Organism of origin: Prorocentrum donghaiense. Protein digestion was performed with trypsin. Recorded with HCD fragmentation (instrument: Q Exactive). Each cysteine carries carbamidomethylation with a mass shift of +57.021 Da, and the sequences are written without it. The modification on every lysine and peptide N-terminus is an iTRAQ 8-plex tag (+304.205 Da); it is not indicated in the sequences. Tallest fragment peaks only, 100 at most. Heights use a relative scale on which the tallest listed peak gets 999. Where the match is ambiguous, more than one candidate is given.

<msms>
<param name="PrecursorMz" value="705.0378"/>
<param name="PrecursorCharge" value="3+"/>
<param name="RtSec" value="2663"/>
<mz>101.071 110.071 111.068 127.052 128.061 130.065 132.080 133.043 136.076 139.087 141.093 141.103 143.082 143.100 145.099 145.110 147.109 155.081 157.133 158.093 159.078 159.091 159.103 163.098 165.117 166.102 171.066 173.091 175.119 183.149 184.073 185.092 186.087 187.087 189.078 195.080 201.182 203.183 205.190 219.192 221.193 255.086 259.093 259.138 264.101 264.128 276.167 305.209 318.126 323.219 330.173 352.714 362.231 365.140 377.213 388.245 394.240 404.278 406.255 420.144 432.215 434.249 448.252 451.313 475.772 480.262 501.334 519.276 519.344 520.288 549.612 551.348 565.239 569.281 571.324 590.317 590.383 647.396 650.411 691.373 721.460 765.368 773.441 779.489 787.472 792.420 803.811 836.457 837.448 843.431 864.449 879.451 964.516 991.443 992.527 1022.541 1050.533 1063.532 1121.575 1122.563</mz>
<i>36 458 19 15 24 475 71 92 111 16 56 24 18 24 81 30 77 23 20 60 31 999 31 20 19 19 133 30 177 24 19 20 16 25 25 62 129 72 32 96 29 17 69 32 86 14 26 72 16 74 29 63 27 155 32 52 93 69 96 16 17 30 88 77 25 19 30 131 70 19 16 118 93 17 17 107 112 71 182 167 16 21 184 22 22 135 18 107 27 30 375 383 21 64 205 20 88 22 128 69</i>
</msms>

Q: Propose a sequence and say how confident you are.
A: TIAGGCWAISTTAAATTR
Confidence: 99%
Close rivals: none close

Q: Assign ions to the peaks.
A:
133.043,C(cam) immonium
143.082,internal AA
155.081,internal TA-18
158.093,y1-17
159.091,W immonium
173.091,internal TA
175.119,y1
186.087,internal AGG
259.138,y2-17
276.167,y2
377.213,y3
406.255,b1
448.252,y4
501.334,b2-18
519.344,b2
590.317,y6
590.383,b3
647.396,b4
691.373,y7
792.420,y8
836.457,a6
864.449,b6
879.451,y9
992.527,y10
1022.541,a7
1050.533,b7
1121.575,b8

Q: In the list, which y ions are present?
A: y1, y2, y3, y4, y6, y7, y8, y9 and y10.

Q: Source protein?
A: Ribosomal protein L37a (PCOR1329_LOCUS35544, A0ABN9TIA8, Prorocentrum cordatum), residues 65 to 82.